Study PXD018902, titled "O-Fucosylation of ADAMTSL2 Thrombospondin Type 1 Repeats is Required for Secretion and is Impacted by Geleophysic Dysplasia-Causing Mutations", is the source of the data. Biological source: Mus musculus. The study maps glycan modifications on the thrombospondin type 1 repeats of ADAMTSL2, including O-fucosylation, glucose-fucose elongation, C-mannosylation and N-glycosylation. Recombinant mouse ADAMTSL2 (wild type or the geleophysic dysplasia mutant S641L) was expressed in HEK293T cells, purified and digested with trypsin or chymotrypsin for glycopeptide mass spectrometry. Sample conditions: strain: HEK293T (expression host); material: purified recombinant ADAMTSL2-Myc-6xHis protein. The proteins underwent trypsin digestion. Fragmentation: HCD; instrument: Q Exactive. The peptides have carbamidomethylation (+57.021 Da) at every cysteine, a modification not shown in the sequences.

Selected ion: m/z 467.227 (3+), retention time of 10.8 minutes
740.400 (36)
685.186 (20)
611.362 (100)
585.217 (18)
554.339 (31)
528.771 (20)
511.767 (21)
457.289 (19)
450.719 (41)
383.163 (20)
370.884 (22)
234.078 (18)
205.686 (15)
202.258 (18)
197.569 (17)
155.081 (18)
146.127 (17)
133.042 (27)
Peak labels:
mz,ion
457.289,y4
554.339,y5 +P
611.362,y6 +G
740.400,y7 +E
450.719,y8^2+ +C
528.771,y10^2+ +GV
383.163,b5-H2O
155.081,internal-GP
133.042,imm. C(cam)
Suggested sequence: QASGGVCEGPPRGK, 0.90
Modified residues: only the fixed ones; Molecular formula: C56H94N20O20S; Theoretical neutral mass: 1398.6674 Da; Share of listed intensity explained: 65%; Cleavages seen: 6 of 13; Source protein: ADAMTS-like protein 2 (Adamtsl2, Q7TSK7); Location: 416-429; Taxon: Mus musculus